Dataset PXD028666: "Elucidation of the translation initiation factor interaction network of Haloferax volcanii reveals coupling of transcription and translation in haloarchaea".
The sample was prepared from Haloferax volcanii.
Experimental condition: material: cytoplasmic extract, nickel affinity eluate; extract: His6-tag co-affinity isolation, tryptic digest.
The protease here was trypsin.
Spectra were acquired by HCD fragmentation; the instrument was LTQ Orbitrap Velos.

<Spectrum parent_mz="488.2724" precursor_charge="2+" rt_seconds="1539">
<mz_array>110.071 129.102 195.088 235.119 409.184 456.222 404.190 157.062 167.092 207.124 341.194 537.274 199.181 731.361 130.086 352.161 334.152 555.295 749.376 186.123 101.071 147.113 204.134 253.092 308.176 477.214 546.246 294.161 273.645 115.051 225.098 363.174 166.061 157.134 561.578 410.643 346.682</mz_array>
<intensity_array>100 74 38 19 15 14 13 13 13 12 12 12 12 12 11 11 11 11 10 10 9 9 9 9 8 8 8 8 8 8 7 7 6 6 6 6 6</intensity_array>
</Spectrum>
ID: IIGHVDHGK
Conf.: high, 99%
PTMs: none
Elemental formula: C43H70N14O12
Precursor mass error: +0.5 ppm
Intensity explained: 59%
Cleavages seen: 7 of 8
Observed mass: 974.530 Da
Cleavage: one end was not made by the enzyme
Fragment ions:
* 110.071 = H immonium
* 129.102 = y1-H2O
* 130.086 = y1-NH3
* 147.113 = y1
* 186.123 = y2-H2O
* 199.181 = a2
* 204.134 = y2
* 341.194 = y3
* 346.682 = y6++
* 352.161 = internal-HVD
* 409.184 = internal-GHVD
* 456.222 = y4
* 537.274 = y5-H2O
* 555.295 = y5
* 731.361 = y7-H2O
* 749.376 = y7